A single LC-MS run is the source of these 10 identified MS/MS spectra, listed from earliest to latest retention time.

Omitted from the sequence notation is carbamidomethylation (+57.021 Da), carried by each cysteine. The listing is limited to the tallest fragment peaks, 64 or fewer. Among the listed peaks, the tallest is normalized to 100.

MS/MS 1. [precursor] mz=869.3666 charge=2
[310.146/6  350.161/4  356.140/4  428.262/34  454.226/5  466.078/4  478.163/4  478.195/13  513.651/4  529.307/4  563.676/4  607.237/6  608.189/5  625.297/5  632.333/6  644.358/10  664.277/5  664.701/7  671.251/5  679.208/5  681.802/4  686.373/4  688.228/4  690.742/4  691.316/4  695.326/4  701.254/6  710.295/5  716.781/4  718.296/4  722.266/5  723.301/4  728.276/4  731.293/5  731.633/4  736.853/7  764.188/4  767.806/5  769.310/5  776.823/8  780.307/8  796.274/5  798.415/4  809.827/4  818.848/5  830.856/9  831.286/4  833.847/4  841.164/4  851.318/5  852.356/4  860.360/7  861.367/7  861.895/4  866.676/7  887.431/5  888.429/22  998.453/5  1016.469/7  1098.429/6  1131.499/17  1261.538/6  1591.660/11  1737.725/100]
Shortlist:
  NAYEEDEEDGGTPGVR	probable
Precursor error: +3.5 ppm; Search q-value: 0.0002
Peak assignments: 428.262 is y4+, 478.195 is b4+, 529.307 is y5+, 607.237 is b5+, 722.266 is b6+, 776.823 is y14++, 851.318 is b7+, 860.360 is p-H2O++, 887.431 is y9+, 998.453 is y10-H2O+, 1016.469 is y10+, 1131.499 is y11+, 1737.725 is p+

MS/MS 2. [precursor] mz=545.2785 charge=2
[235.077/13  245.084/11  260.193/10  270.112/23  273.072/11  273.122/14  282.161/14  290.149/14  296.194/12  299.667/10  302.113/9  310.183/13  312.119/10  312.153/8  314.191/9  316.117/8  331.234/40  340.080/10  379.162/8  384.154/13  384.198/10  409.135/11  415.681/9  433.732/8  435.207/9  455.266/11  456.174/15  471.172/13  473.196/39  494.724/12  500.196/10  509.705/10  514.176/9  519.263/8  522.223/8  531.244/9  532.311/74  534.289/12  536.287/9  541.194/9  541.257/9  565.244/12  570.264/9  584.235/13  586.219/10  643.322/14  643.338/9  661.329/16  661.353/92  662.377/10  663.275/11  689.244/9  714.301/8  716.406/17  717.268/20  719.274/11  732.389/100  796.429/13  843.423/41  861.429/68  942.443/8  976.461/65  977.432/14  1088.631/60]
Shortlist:
  LDEAESNALK	confident
Precursor error: +6.9 ppm; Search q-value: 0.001
Peak assignments: 260.193 is y2+, 273.122 is int. SNA, 331.234 is y3+, 532.311 is y5+, 643.338 is y6-H2O+, 661.353 is y6+, 732.389 is y7+, 843.423 is y8-H2O+, 861.429 is y8+, 976.461 is y9+

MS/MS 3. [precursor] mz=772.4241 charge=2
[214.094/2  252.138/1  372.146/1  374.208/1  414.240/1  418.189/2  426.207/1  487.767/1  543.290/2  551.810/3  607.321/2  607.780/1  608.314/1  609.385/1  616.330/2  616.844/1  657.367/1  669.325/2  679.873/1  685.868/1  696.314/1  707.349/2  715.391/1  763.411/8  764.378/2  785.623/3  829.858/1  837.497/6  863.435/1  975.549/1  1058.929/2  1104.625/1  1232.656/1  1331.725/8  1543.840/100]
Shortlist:
  GGVVEQHDLIHALR	probable
Precursor error: +4.5 ppm; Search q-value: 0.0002
Peak assignments: 543.290 is y9-NH3++, 551.810 is y9++, 607.321 is y10-H2O++, 609.385 is y5+, 616.330 is y10++, 707.349 is b7+, 715.391 is y12++, 763.411 is p-H2O++, 837.497 is y7+, 1543.840 is p+

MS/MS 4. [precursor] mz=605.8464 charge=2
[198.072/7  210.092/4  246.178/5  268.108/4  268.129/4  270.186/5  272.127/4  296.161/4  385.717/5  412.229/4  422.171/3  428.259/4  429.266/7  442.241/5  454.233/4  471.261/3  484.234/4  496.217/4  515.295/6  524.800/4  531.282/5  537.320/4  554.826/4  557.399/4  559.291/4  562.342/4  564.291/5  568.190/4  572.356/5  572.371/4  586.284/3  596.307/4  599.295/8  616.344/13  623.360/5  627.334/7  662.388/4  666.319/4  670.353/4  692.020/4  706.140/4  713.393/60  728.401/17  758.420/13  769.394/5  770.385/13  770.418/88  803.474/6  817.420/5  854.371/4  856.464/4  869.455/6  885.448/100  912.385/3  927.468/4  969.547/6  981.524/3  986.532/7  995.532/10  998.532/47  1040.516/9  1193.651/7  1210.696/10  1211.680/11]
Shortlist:
  VLIDGPTSGVPR	confident
Precursor error: +5.4 ppm; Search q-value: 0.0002
Peak assignments: 385.717 is y8++, 428.259 is y4+, 515.295 is y5+, 616.344 is y6+, 713.393 is y7+, 770.418 is y8+, 885.448 is y9+, 998.532 is y10+

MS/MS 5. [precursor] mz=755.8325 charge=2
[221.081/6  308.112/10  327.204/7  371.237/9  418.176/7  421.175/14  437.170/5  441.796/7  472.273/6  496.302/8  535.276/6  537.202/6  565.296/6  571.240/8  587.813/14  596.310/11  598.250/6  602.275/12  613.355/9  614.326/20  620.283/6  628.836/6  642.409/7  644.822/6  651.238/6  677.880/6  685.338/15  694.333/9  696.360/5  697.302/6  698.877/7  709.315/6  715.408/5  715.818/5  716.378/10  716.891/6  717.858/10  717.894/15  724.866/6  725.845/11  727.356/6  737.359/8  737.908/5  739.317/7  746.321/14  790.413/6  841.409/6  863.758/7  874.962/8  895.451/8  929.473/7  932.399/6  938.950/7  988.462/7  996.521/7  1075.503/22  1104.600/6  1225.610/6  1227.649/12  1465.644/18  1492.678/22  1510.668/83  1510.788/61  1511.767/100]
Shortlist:
  FCQSFM(+15.99)NELYR	probable
Precursor error: +8.2 ppm; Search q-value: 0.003; Taxon: Plasmodium berghei
Peak assignments: 308.112 is b2+, 602.275 is y9++, 988.462 is y7+, 1075.503 is y8+

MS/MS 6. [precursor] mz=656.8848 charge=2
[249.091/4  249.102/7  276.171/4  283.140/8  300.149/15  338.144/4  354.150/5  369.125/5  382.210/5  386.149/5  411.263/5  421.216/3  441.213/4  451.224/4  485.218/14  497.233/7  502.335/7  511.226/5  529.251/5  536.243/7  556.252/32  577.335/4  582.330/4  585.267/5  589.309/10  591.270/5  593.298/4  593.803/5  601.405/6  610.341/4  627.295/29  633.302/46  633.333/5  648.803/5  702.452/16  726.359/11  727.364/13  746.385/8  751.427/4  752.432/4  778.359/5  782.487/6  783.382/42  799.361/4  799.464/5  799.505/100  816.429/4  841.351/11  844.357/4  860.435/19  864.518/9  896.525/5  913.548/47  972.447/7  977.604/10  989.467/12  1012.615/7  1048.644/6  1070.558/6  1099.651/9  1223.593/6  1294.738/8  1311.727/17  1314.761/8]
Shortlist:
  VNSVNPTVILTR	confident
Precursor error: +3.0 ppm; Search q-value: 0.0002
Peak assignments: 283.140 is b3-H2O+, 382.210 is b4-H2O+, 411.263 is int. PTVI, 497.233 is b5-NH3+, 502.335 is y4+, 601.405 is y5+, 702.452 is y6+, 799.505 is y7+, 896.525 is y8-NH3+, 913.548 is y8+, 1012.615 is y9+, 1099.651 is y10+

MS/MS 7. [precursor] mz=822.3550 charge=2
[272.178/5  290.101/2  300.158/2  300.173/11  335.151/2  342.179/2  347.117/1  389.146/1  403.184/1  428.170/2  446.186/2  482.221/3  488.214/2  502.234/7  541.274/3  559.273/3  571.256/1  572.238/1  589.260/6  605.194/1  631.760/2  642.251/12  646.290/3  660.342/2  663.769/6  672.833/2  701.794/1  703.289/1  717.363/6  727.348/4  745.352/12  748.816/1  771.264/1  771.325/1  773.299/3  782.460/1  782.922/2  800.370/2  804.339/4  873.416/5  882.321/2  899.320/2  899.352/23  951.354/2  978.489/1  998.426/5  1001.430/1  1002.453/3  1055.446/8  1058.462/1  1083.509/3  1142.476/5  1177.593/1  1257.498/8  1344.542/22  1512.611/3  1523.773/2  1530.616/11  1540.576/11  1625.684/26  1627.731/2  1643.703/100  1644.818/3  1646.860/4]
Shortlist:
  LWSDSGVQECFCR	confident
Precursor error: +5.3 ppm; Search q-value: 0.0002
Peak assignments: 272.178 is a2+, 290.101 is int. SDS, 300.173 is b2+, 335.151 is y2+, 389.146 is int. WSD, 482.221 is y3+, 502.234 is b4+, 571.256 is b5-H2O+, 589.260 is b5+, 642.251 is y4+, 646.290 is b6+, 663.769 is y11-H2O++, 717.363 is a7+, 727.348 is b7-H2O+, 745.352 is b7+, 873.416 is b8+, 882.321 is y6-NH3+, 899.352 is y6+, 998.426 is y7+, 1002.453 is b9+, 1055.446 is y8+, 1142.476 is y9+, 1257.498 is y10+, 1344.542 is y11+, 1512.611 is y12-H2O+, 1530.616 is y12+, 1643.703 is p+

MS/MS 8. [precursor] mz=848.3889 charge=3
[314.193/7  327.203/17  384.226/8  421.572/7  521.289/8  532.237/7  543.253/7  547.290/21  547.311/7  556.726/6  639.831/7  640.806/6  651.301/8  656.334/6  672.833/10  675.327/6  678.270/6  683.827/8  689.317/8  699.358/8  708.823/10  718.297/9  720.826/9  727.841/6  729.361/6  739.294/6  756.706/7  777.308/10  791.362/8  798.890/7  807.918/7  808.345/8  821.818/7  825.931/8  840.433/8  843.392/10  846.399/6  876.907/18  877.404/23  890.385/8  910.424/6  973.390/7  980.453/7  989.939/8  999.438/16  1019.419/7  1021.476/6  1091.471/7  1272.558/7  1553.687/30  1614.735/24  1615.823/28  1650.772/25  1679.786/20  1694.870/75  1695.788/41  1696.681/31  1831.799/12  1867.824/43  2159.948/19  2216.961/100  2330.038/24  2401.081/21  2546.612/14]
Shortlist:
  AAALGYEDPTNPSFEATTEMYHK	probable
Precursor error: +5.0 ppm; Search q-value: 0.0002
Peak assignments: 327.203 is b4+, 384.226 is b5+, 547.290 is b6+, 689.317 is y5-H2O+, 720.826 is y12++, 791.362 is b8+, 876.907 is y15++, 877.404 is y15++ isotope, 980.453 is y8+, 989.939 is y17-H2O++, 1867.824 is y16+, 2159.948 is y18+, 2216.961 is y19+, 2330.038 is y20+, 2401.081 is y21+

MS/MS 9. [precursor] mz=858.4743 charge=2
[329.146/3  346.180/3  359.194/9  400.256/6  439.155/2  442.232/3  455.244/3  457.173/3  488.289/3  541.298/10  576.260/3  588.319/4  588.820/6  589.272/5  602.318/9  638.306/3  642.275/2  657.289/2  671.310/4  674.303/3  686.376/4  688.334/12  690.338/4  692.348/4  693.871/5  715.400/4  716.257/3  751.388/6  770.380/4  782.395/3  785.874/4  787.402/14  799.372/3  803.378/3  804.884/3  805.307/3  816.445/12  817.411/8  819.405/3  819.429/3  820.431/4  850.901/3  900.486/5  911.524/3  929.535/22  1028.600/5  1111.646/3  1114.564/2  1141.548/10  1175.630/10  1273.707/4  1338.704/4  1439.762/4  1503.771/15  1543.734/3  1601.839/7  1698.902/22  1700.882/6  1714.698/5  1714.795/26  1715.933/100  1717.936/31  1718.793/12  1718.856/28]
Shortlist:
  IVDNVM(+15.99)VITLDSPGVK	confident
Precursor error: +9.6 ppm; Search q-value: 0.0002
Peak assignments: 329.146 is int. VDN, 346.180 is int. VM(+15.99)V, 400.256 is y4+, 442.232 is b4+, 541.298 is b5+, 588.319 is y11++, 588.820 is y11++ isotope, 602.318 is y6+, 671.310 is b6-NH3+, 688.334 is b6+, 715.400 is y7+, 770.380 is b7-NH3+, 787.402 is b7+, 816.445 is y8+, 900.486 is b8+, 911.524 is y9-H2O+, 929.535 is y9+, 1028.600 is y10+, 1175.630 is y11+, 1503.771 is y14+, 1715.933 is p+

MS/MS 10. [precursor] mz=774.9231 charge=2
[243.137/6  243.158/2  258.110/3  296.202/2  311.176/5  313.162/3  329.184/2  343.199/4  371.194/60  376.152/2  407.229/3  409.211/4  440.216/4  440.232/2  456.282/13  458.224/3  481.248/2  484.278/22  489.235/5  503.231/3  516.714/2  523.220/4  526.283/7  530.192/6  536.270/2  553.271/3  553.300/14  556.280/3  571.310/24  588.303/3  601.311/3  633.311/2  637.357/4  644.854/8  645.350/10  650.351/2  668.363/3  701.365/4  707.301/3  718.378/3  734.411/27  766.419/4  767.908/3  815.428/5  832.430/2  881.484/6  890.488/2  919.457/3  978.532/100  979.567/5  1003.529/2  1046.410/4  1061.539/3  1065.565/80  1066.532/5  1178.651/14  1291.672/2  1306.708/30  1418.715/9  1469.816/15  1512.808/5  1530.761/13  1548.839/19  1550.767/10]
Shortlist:
  IEQISPFPYDLVK	confident
Precursor error: +5.2 ppm; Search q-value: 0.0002
Peak assignments: 243.137 is b2+, 258.110 is int. EQ, 329.184 is int. QIS, 343.199 is a3+, 371.194 is b3+, 376.152 is int. PYD, 456.282 is y4-H2O+, 458.224 is int. EQIS, 484.278 is b4+, 489.235 is int. PYDL, 523.220 is int. FPYD, 553.300 is b5-H2O+, 571.310 is b5+, 588.303 is int. PYDLV, 637.357 is y5+, 644.854 is y11-H2O++, 645.350 is y11-NH3++, 650.351 is b6-H2O+, 668.363 is b6+, 718.378 is y12++, 734.411 is y6+, 815.428 is b7+, 881.484 is y7+, 978.532 is y8+, 1065.565 is y9+, 1178.651 is y10+, 1306.708 is y11+, 1418.715 is y12-NH3+, 1548.839 is p+

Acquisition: Digestion: trypsin. Spectra from timsTOF Pro.